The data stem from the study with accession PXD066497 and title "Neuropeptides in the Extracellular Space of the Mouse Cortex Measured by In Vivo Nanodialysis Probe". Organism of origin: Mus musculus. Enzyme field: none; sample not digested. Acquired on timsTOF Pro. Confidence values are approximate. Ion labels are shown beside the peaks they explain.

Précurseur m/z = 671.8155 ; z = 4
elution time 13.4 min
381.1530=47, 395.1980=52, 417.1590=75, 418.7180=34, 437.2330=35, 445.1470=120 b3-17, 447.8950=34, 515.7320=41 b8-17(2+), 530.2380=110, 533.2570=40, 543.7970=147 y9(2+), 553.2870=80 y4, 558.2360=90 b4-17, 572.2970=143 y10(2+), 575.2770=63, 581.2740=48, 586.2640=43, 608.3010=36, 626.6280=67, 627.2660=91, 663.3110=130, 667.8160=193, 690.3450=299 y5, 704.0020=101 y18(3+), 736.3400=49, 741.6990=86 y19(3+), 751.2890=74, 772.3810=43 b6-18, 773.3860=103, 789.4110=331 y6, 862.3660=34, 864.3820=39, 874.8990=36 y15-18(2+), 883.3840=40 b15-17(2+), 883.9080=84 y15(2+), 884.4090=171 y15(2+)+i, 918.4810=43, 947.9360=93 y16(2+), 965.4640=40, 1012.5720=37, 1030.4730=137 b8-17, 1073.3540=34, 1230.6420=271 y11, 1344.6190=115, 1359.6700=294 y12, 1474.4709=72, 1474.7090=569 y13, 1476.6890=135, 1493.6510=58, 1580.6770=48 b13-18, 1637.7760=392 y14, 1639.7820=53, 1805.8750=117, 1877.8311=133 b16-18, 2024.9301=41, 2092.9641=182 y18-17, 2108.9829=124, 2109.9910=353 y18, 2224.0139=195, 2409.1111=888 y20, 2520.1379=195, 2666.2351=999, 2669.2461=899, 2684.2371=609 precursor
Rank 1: QM(+15.99)WISKQEYDESGPSIVHRKCF [95%] / QMW(+15.99)ISKQEYDESGPSIVHRKCF [5%]
Localization is not certain.
Mods: oxidation on M2
Mass error: -7.2 ppm
Intensity explained: 56%
Precursor neutral mass: 2683.233 Da
Order not shown by the fragments: Q1-M2, S5-K6, P14-I16, R19-F22